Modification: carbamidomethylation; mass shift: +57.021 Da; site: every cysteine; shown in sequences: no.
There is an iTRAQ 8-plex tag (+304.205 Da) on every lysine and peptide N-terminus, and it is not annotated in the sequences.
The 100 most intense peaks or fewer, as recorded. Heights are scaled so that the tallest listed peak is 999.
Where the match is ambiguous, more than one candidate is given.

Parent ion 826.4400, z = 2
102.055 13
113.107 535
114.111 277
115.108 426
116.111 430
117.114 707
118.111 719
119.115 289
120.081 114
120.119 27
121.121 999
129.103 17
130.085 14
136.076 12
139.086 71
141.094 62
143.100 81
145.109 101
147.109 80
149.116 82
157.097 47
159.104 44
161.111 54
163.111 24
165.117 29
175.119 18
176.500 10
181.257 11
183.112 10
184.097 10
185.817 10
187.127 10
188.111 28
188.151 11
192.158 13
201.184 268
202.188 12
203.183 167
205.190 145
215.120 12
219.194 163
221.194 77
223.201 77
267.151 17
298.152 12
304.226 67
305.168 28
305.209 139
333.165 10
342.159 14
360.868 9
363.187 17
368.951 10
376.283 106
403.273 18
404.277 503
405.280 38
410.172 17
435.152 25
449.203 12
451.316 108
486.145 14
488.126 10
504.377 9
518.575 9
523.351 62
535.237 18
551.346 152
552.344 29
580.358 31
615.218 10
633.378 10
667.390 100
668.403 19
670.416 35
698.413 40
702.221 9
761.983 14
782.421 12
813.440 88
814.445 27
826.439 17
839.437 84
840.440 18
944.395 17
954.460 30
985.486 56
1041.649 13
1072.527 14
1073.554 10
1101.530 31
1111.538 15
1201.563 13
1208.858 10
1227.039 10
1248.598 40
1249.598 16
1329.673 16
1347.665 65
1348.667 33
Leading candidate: VFFDGDSEK
Posterior probability: 99%
Modifications: only the fixed ones
Molecular formula: C61[13C]14H114N16[15N]2O23
Monoisotopic mass: 1650.8715 Da
Mass error: -3.6 ppm
Share of listed intensity explained: 72%
Bonds covered: 8 of 8
Protein: Nitrate/nitrite transporter (PTTT1_LOCUS48196, A0A8J9X9F9)
Measured neutral mass: 1650.865 Da
Marked peaks:
* 121.121 = reporter ion
* 118.111 = reporter ion
* 117.114 = reporter ion
* 113.107 = reporter ion
* 404.277 = b1
* 116.111 = reporter ion
* 115.108 = reporter ion
* 119.115 = reporter ion
* 114.111 = reporter ion
* 551.346 = b2
* 305.209 = whole tag
* 451.316 = y1
* 376.283 = a1
* 667.390 = y3
* 813.440 = b4
* 839.437 = y5
* 523.351 = a2
* 985.486 = b6
* 698.413 = b3
* 1248.598 = y8
* 405.280 = b1+i
* 670.416 = a3
* 1101.530 = y7
* 580.358 = y2
* 954.460 = y6
* 552.344 = b2+i
* 120.119 = reporter ion
* 814.445 = b4+i
* 435.152 = internal FDGD
* 840.440 = y5+i
* 826.439 = prec²⁺
* 410.172 = internal FFD
* 1249.598 = y8+i
* 1072.527 = b7
* 102.055 = imm. E
* 1201.563 = b8
* 782.421 = y4

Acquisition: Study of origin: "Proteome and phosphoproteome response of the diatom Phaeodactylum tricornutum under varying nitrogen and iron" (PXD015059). Sampled organism(s): Phaeodactylum tricornutum. Recorded for this sample: material: cells. Peptides were generated by digestion with trypsin. Instrument = LTQ Orbitrap Velos.